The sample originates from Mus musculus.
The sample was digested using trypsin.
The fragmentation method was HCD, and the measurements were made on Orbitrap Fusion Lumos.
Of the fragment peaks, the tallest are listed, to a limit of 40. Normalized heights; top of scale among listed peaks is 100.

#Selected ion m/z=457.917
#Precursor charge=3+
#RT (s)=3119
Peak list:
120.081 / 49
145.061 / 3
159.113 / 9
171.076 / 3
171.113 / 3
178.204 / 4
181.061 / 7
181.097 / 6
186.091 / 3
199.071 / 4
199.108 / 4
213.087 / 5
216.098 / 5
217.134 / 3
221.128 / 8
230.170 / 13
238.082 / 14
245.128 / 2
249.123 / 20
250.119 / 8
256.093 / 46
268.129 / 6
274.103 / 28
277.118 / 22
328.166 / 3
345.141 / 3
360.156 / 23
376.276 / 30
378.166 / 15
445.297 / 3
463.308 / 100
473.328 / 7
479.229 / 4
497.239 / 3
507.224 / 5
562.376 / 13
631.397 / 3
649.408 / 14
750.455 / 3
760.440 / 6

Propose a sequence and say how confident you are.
{"FETFPTSVSK(+229.16)": "confident, 99%"}

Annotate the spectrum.
120.081 → immonium F
171.113 → internal PT-28
181.097 → internal PT-18
199.108 → internal PT
217.134 → internal FP-28
230.170 → whole tag
245.128 → internal FP
249.123 → a2
277.118 → b2
360.156 → b3-18
376.276 → y1
378.166 → b3
445.297 → y2-18
463.308 → y2
507.224 → b4-18
562.376 → y3
631.397 → y4-18
649.408 → y4
750.455 → y5